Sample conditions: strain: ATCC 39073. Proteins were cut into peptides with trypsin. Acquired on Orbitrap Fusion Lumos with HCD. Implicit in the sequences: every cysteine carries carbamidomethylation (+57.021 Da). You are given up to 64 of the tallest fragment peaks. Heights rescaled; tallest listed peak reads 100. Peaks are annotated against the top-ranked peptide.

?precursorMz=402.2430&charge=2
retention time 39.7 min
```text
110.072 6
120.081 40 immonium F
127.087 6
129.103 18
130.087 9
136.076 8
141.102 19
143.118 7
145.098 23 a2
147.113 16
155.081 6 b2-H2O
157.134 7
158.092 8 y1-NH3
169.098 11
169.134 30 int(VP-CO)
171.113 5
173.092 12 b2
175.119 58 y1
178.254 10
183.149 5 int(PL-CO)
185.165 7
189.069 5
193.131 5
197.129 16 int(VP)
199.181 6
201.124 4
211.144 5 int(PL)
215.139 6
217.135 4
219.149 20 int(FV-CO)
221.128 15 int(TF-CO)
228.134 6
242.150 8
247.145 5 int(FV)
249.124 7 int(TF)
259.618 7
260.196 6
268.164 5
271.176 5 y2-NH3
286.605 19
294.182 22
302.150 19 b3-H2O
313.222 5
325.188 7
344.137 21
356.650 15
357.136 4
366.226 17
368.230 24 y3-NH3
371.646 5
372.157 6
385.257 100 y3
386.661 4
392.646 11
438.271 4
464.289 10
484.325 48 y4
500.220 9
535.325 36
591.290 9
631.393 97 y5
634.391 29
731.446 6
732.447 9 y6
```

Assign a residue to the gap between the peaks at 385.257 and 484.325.
The peaks are 99.068 apart, matching valine (V) with residue mass 99.068.

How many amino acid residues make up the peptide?
Its length is 7 residues.

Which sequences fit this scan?
ATFVPLR
Estimated confidence: 99%
Alternative assignments: -

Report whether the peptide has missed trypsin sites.
There are none.

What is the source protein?
Copper amine oxidase-like protein (Moth_1857, Q2RHD2), residues 178 to 184 (not unique: other genes encoding it, 3).

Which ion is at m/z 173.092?
At m/z 173.092: b2, corresponding to the first 2 residues (AT), charge 1+.